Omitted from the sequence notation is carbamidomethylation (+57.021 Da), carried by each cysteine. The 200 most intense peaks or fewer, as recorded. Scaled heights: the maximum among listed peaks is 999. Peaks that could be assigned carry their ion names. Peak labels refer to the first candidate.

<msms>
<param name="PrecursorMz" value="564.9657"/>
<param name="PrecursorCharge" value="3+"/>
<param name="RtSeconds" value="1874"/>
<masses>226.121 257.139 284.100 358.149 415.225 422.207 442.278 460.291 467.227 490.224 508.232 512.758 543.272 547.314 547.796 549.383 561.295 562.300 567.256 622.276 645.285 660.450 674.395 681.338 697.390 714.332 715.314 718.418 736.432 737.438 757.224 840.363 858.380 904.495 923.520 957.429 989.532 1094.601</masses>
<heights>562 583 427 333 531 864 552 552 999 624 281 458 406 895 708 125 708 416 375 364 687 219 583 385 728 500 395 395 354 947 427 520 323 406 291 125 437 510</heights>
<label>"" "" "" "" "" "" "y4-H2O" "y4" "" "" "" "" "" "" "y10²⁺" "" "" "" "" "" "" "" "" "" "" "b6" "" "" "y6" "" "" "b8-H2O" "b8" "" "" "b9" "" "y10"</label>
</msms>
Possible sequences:
1) YHLGQDGSVYLNKAK, probability 90%
PTMs: none
Explained intensity: 22%
Cleavages seen: 5 of 14
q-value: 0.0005
From protein: Starch-binding associating with outer membrane (SAMN05444388_102377, A0A1M5J402)
Residues: 231-245
Observed mass: 1691.875 Da
Order not fixed by the main ion series: Y1-Q5, G7-S8, Y10-L11, N12-K15

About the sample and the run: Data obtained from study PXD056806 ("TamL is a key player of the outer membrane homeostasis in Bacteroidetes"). The sample was sourced from Flavobacterium johnsoniae. Recorded for this sample: medium: CYE medium. The peptides result from digestion with trypsin. The instrument in this experiment was timsTOF Pro.